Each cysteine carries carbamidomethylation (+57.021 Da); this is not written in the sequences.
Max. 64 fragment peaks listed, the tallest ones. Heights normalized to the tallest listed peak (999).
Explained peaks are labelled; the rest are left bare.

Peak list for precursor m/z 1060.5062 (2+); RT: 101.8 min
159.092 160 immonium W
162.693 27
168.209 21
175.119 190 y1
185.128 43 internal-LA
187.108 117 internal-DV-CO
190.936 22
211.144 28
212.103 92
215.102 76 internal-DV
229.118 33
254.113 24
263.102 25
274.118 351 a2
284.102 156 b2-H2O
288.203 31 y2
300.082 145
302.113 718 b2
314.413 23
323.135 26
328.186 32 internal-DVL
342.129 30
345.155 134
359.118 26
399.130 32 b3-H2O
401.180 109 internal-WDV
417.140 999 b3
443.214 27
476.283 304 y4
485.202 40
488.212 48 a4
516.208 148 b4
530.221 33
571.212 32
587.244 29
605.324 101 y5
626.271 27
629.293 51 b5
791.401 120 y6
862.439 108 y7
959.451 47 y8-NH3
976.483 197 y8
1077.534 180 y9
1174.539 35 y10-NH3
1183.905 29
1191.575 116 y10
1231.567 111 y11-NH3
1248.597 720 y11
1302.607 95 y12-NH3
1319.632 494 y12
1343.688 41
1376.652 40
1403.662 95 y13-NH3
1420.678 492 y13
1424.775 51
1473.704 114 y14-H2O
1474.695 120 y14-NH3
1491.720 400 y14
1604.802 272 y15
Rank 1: DWDVLATAGNTNAWESTLR
Confidence in the match: 99%
Mods: none
Formula: C92H138N26O32
Calculated mass: 2118.9970 Da
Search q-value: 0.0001
Species: Saccharomyces cerevisiae
Precursor neutral mass: 2118.998 Da
Stretches of unproven order: D1-W2, S16-T17

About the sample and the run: The sample derives from Saccharomyces cerevisiae. Baker's yeast strains (wild type, RPN4 deletion, and reduced-proteasome PRE1 promoter mutant) were exposed briefly to ethanol. The proteomes were compared to see how the ubiquitin-proteasome system and Rpn4 shape the ethanol stress response. Digestion enzyme: trypsin. The data come from Q Exactive HF.